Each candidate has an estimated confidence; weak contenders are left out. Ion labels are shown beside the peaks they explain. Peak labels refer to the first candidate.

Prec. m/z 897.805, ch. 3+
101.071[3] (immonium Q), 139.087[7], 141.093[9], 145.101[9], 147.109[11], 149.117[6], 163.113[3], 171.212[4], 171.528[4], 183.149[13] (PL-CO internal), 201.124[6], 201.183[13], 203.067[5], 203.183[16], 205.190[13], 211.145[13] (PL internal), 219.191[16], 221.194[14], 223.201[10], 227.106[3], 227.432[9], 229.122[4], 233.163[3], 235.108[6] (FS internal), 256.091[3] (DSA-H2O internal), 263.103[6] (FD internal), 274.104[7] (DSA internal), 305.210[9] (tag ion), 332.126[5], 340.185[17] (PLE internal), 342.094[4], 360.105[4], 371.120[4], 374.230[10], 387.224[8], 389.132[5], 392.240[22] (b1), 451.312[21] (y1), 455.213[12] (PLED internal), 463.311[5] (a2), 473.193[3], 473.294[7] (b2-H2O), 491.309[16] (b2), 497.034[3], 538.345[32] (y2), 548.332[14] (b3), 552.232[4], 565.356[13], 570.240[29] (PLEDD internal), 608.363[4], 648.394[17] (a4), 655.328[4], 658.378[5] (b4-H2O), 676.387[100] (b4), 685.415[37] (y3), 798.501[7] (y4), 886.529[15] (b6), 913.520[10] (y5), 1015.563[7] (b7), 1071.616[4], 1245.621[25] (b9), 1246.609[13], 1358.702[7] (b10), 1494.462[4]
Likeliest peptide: [iTRAQ8plex]-SVGQPLEDDLFDSADIFSK[iTRAQ8plex], probability 99%
Modifications: an iTRAQ 8-plex tag on the N-terminus and an iTRAQ 8-plex tag on K19; Calculated mass: 2690.3901 Da; Measured neutral mass: 2690.393 Da; Order not fixed by the main ion series: P5-L6, F11-A14

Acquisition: Sample origin: Capra hircus. Recorded for this sample: strain: Anhui white goat; material: ovary; itraq mix: prepubertal and pubertal ovaries. The sample was digested using trypsin. The peptides were measured on Q Exactive HF.